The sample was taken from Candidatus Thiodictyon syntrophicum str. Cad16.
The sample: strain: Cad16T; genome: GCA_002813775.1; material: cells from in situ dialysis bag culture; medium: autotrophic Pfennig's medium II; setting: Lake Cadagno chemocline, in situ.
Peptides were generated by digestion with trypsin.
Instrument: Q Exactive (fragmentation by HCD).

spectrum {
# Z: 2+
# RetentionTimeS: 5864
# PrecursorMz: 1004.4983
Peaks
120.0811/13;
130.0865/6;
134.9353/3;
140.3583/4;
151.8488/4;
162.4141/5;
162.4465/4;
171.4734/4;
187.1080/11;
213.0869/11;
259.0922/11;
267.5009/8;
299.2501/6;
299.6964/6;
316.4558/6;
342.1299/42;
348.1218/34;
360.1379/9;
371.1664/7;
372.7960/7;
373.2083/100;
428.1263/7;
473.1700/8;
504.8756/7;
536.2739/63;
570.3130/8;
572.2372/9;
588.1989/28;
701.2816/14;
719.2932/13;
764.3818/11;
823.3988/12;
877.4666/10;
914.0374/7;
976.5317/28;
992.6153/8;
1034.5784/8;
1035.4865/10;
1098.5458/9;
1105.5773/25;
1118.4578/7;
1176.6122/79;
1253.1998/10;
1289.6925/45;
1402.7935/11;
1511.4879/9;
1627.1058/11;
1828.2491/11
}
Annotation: 373.2083 (y3), 536.2739 (y4), 764.3818 (y6), 877.4666 (y7), 976.5317 (y8), 1105.5773 (y9), 1176.6122 (y10), 1289.6925 (y11), 1402.7935 (y12), 259.0922 (b2), 360.1379 (b3), 719.2932 (b6), 130.0865 (y1-NH3), 342.1299 (b3-H2O), 473.1700 (b4-H2O), 588.1989 (b5-H2O), 701.2816 (b6-H2O), 348.1218 (TMD internal)
Putative peptide: EETMDLIAEVLEVYPEK (99%)
Elemental formula: C89H142N18O32S
Matched intensity: 70%
Cleavages seen: 11 of 16
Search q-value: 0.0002
From protein: Nitrogenase protein alpha chain (THSYN_08880, A0A2K8U650)
Order not fixed by the main ion series: M4-D5, E12-V13, P15-K17